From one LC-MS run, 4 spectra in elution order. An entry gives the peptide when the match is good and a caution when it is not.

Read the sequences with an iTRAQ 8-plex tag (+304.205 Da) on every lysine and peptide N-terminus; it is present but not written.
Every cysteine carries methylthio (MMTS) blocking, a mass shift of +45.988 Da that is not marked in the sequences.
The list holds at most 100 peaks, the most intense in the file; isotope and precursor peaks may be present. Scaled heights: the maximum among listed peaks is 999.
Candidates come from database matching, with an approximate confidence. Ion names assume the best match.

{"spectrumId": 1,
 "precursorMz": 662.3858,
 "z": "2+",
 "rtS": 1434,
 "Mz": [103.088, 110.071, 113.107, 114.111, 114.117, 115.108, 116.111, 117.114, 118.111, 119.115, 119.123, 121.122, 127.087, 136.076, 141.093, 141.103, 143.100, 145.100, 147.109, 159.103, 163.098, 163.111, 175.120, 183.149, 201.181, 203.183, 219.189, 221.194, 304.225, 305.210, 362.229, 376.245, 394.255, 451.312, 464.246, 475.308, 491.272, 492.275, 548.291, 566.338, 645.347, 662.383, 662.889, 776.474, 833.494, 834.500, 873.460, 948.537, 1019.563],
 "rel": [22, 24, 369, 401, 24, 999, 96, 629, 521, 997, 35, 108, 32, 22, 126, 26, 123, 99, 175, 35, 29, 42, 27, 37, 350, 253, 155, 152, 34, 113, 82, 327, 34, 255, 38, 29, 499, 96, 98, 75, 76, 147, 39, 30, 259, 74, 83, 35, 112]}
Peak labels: 115.11 [tag reporter], 119.12 [tag reporter], 117.11 [tag reporter], 118.11 [tag reporter], 491.27 [b2], 114.11 [tag reporter], 113.11 [tag reporter], 376.25 [b1], 833.49 [y5], 451.31 [y1], 662.38 [parent^2], 305.21 [intact tag], 121.12 [tag reporter], 548.29 [b3], 492.28 [b2 M+1], 116.11 [tag reporter], 873.46 [b6], 645.35 [b4], 566.34 [y2], 834.50 [y5 M+1], 662.89 [parent^2 M+1], 776.47 [y4], 114.12 [tag reporter]
Sequences that fit:
1. AN[+0.9840]GPLDK (prob. 0.99)
Matched intensity: 75%
Backbone bonds with an ion: 6 of 6
Neutral mass: 1322.757 Da

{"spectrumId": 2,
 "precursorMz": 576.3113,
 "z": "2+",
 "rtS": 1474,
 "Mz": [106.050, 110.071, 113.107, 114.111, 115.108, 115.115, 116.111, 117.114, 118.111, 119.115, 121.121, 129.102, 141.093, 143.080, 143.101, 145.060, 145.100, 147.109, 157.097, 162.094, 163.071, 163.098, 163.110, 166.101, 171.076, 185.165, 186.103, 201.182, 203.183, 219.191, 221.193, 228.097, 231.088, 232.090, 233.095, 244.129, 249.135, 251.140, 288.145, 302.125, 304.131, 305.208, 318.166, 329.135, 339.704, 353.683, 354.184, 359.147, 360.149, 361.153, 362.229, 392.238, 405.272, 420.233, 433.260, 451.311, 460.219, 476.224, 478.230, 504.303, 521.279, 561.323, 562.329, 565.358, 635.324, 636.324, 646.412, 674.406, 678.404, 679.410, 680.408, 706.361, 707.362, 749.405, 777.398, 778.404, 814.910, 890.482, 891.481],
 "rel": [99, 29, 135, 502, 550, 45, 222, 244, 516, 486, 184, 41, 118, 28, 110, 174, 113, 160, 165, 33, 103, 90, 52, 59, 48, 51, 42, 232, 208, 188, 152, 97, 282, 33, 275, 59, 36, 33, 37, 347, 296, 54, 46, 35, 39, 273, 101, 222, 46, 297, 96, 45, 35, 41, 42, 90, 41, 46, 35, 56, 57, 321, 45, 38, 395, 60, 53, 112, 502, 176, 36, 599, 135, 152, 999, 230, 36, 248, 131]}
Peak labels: 777.40 [b5], 706.36 [b4], 115.11 [tag reporter], 118.11 [tag reporter], 114.11 [tag reporter], 119.12 [tag reporter], 635.32 [b3], 890.48 [b6], 117.11 [tag reporter], 778.40 [b5 M+1], 116.11 [tag reporter], 121.12 [tag reporter], 145.06 [y2-18], 749.41 [a5], 113.11 [tag reporter], 707.36 [b4 M+1], 891.48 [b6 M+1], 163.07 [y2], 106.05 [y1], 636.32 [b3 M+1], 244.13 [y3-18], 521.28 [b2], 305.21 [intact tag], 115.12 [tag reporter], 392.24 [b1]
Sequences that fit:
1. SENAALVGS (prob. 0.99)
Matched intensity: 51%
Backbone bonds with an ion: 8 of 8
Neutral mass: 1150.608 Da
Cleavage: one end was not made by the enzyme

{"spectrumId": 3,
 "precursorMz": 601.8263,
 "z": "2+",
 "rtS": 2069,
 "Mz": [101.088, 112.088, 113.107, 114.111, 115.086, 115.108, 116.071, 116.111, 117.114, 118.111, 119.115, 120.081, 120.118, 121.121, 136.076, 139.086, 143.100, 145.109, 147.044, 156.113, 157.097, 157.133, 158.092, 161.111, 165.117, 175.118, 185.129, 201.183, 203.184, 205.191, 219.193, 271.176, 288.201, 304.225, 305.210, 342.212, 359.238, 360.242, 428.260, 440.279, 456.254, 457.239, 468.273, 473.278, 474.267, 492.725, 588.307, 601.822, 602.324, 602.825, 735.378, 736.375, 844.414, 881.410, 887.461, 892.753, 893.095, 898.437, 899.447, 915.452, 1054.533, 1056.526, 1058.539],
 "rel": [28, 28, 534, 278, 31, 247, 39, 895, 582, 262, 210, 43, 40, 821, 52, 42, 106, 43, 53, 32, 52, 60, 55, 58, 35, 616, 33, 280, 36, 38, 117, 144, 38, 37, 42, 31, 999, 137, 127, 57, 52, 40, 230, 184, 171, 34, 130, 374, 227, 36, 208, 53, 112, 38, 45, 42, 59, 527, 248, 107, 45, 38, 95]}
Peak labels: 359.24 [y3], 116.11 [tag reporter], 121.12 [tag reporter], 175.12 [y1], 117.11 [tag reporter], 113.11 [tag reporter], 898.44 [b5-17], 601.82 [parent^2], 114.11 [tag reporter], 118.11 [tag reporter], 899.45 [b5-17 M+1], 115.11 [tag reporter], 468.27 [b1], 602.32 [parent^2 M+1], 119.12 [tag reporter], 735.38 [y6], 474.27 [y4], 271.18 [y2-17], 360.24 [y3 M+1], 588.31 [y5], 844.41 [b4], 915.45 [b5], 157.13 [int(AI-28)], 440.28 [a1], 158.09 [y1-17], 736.38 [y6 M+1], 136.08 [immonium Y], 456.25 [y4-18], 305.21 [intact tag], 457.24 [y4-17], 120.12 [tag reporter], 288.20 [y2], 602.83 [parent^2 M+2], 185.13 [int(AI)], 342.21 [y3-17], 112.09 [immonium R-17]
Sequences that fit:
1. YFNN[+0.9840]AIR (prob. 0.90)
2. YFN[+0.9840]NAIR (prob. 0.10)
Matched intensity: 83%
Backbone bonds with an ion: 6 of 6
Neutral mass: 1201.638 Da

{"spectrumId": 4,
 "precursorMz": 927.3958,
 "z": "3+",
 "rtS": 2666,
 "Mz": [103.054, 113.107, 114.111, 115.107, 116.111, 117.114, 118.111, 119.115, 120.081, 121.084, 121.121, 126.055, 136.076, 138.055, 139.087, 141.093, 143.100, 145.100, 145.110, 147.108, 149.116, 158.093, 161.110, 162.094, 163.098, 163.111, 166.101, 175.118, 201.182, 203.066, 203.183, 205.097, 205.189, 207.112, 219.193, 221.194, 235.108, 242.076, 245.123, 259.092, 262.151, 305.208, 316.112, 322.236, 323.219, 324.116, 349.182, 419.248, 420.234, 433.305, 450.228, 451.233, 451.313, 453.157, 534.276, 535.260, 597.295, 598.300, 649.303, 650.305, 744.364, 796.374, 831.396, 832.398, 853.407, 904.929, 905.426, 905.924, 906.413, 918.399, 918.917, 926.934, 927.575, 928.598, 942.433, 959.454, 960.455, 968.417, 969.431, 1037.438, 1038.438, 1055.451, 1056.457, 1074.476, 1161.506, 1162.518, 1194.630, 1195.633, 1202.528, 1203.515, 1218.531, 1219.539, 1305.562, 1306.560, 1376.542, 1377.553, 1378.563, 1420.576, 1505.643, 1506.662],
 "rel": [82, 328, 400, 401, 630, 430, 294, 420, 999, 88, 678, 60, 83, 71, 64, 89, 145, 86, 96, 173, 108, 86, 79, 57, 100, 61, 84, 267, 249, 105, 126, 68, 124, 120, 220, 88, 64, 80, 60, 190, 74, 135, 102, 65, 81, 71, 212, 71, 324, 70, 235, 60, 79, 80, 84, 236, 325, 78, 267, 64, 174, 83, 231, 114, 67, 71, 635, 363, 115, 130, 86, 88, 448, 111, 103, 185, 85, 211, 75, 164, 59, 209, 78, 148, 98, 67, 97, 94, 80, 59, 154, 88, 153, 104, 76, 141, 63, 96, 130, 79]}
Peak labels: 121.12 [tag reporter], 116.11 [tag reporter], 117.11 [tag reporter], 119.12 [tag reporter], 115.11 [tag reporter], 114.11 [tag reporter], 113.11 [tag reporter], 597.30 [y5], 420.23 [b1], 118.11 [tag reporter], 175.12 [y1], 649.30 [b3], 535.26 [b2], 450.23 [y4], 831.40 [y7], 349.18 [y3], 968.42 [b6], 1055.45 [b7], 959.45 [y8], 744.36 [y6], 1037.44 [b7-18], 1218.53 [y11], 1305.56 [y12], 1074.48 [y9], 305.21 [intact tag], 207.11 [int(SF-28)], 832.40 [y7 M+1], 203.07 [int(DS)], 1306.56 [y12 M+1], 942.43 [y8-17], 1161.51 [y10], 1420.58 [y13], 1219.54 [y11 M+1], 158.09 [y1-17], 960.46 [y8 M+1], 796.37 [b4], 1202.53 [b8], 598.30 [y5 M+1], 1056.46 [b7 M+1], 262.15 [y2], 205.10 [int(FG)], 853.41 [b5], 1162.52 [y10 M+1], 235.11 [int(SF)], 650.31 [b3 M+1], 451.23 [y4 M+1], 245.12 [y2-17], 1038.44 [b7-18 M+1]
Sequences that fit:
1. N[+0.9840]N[+0.9840]NFGDSFGTDSGSDQSFFTSSR (prob. 0.55)
2. N[+0.9840]NN[+0.9840]FGDSFGTDSGSDQSFFTSSR (prob. 0.35)
3. NN[+0.9840]N[+0.9840]FGDSFGTDSGSDQSFFTSSR (prob. 0.10)
Species: Trichinella pseudospiralis
Neutral mass: 2779.166 Da

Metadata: Sample organism: Trichinella pseudospiralis. Conditions of this sample: material: excretory-secretory products of muscle larvae; time: muscle larva stage; isolates mixed: USA, Australia, Russia (2 channels each). Digestion protease: trypsin. Instrument = Q Exactive.